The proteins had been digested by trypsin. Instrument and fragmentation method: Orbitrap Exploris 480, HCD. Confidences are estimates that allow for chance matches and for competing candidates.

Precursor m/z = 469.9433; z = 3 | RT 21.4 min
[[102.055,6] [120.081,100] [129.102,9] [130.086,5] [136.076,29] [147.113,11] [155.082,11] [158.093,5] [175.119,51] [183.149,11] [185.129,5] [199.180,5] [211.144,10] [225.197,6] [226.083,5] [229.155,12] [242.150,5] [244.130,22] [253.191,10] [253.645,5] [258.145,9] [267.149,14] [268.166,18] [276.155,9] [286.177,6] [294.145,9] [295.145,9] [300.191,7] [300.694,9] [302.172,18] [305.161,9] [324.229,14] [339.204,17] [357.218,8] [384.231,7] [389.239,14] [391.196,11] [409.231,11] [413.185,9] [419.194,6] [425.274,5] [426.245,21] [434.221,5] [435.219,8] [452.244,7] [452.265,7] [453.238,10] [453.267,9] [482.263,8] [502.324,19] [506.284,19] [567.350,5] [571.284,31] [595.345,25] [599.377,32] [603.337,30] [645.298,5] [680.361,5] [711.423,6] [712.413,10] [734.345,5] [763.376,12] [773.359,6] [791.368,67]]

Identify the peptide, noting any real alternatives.
* APEALLPLPPPHR [firm, 99%]

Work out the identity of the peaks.
102.055 is imm. E; 158.093 is y(1)-NH3; 175.119 is y(1); 253.645 is y(4) 2+; 302.172 is y(5) 2+; 409.231 is y(3); 482.263 is b(5); 506.284 is y(4); 567.350 is a(6); 595.345 is b(6); 603.337 is y(5)

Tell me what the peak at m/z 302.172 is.
You are looking at y(5) 2+ at m/z 302.172, which corresponds to the last 5 residues (PPPHR), charge 2+.

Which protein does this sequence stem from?
Cobalt-precorrin 7 C15-methyltransferase (SAMN02745219_00954, A0A1M6DKZ7, Desulfofundulus thermosubterraneus), residues 100 to 112.

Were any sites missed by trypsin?
Count: 0.